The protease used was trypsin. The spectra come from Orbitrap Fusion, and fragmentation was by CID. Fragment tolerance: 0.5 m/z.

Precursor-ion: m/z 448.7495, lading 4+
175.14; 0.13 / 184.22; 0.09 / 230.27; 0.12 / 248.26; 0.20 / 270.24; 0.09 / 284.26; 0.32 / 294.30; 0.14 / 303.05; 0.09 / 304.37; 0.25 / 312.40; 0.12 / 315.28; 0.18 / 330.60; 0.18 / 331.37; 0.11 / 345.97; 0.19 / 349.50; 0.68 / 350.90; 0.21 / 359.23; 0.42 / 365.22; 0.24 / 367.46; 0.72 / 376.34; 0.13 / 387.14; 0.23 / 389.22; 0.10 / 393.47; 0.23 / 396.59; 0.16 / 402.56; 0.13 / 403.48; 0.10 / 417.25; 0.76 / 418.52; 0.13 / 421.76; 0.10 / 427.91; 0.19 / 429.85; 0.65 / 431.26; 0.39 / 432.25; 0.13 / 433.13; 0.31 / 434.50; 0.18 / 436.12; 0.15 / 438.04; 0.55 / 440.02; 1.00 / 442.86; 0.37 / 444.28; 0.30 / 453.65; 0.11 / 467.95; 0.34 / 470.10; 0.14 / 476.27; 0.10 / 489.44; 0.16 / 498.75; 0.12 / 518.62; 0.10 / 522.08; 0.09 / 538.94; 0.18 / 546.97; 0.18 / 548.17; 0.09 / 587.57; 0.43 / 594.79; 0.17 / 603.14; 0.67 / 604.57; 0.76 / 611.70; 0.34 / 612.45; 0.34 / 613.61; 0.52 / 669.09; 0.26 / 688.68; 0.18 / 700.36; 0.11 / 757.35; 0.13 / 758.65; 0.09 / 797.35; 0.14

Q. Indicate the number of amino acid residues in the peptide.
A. Residues: 13.

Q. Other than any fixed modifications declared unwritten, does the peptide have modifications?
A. Yes - a TMT 6/10/11-plex tag on the N-terminus and acetylation on K10.

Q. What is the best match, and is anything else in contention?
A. (tmt)-HAEMVHTGLK(ac)LER (confident, 99%)

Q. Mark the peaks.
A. {"175.14": "y1", "284.26": "b3²⁺", "304.37": "y2", "367.46": "b1", "417.25": "y3", "429.85": "y7²⁺", "467.95": "b6²⁺", "498.75": "y8²⁺", "518.62": "b7²⁺", "546.97": "b8²⁺", "587.57": "y4", "613.61": "y10²⁺", "688.68": "b10²⁺"}

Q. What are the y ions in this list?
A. y1, y2, y3, y4, y7, y8 and y10.

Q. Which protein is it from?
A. Adenylyl cyclase-associated protein 1 (CAP1, Q01518), residues 72 to 84.